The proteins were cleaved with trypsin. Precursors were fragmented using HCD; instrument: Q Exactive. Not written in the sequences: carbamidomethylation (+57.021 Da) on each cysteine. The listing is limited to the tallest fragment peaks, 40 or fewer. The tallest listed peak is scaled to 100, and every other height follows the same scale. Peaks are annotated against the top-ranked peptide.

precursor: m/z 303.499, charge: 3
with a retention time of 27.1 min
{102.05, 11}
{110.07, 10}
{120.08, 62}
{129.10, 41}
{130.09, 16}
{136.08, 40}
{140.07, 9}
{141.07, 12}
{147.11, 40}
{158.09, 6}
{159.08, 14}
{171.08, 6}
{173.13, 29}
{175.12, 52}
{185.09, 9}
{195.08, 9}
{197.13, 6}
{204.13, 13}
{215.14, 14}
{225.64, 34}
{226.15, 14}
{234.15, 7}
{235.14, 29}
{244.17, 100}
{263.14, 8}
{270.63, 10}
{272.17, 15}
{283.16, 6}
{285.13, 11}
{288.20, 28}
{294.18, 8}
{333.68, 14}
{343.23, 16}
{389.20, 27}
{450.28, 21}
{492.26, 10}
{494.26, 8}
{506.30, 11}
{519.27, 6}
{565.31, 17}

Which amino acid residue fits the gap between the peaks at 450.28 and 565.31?
It works out to 115.03, which fits aspartate (D) (residue mass 115.03).

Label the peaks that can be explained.
175.12 y1, 450.28 y3, 225.64 y3++, 565.31 y4, 283.16 y4++, 333.68 y5++, 158.09 y1-NH3, 389.20 y6-H2O++, 215.14 a2, 102.05 Imm-E, 120.08 Imm-F

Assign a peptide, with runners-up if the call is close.
LETDFKR (prob. 98%)

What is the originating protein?
Vesicle transport through interaction with t-SNAREs homolog 1A (VTI1A, Q96AJ9, Homo sapiens), residues 84 to 90 (not unique: other genes encoding it, 1).

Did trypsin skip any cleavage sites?
missed=1; after K6.

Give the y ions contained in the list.
y1, y3, y4 and y5.